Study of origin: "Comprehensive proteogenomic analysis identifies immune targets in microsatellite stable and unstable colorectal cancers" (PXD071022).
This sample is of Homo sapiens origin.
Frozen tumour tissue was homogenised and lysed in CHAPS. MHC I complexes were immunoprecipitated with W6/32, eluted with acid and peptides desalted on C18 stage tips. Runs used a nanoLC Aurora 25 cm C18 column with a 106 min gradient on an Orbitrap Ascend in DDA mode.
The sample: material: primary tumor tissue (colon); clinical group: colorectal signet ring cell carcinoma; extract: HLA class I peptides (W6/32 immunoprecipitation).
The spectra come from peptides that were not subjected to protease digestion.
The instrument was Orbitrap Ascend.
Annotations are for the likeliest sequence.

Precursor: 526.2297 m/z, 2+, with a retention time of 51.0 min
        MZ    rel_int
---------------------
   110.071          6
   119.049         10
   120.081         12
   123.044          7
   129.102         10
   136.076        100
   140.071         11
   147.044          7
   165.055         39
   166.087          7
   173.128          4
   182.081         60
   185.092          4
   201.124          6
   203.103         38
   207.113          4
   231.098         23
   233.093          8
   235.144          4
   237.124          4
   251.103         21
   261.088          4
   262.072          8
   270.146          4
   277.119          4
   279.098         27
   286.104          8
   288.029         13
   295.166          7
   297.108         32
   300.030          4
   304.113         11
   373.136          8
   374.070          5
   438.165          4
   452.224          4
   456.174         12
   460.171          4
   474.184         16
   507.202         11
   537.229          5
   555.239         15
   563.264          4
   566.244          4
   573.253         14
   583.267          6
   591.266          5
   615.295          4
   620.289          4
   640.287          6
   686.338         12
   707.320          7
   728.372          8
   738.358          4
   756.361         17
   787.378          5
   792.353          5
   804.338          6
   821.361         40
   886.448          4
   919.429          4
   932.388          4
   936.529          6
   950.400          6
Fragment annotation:
| m/z | ion |
|---|---|
| 136.076 | immonium Y |
| 182.081 | y1 |
| 821.361 | y7 |
| 203.103 | a2 |
| 231.098 | b2 |
| 507.202 | y4 |
| 707.320 | y6 |
| 110.071 | immonium H |
| 950.400 | y8 |
| 804.338 | y7-NH3 |
| 452.224 | int. NSLH |
| 932.388 | y8-H2O |
| 620.289 | y5 |
Proposed sequence: TENSLHMGY
Probability: 99%
Modified residues: none
Chemical formula: C44H66N12O16S
Calculated mass: 1050.4440 Da
Precursor error: +0.8 ppm
Intensity explained: 40%
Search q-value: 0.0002
Species: Homo sapiens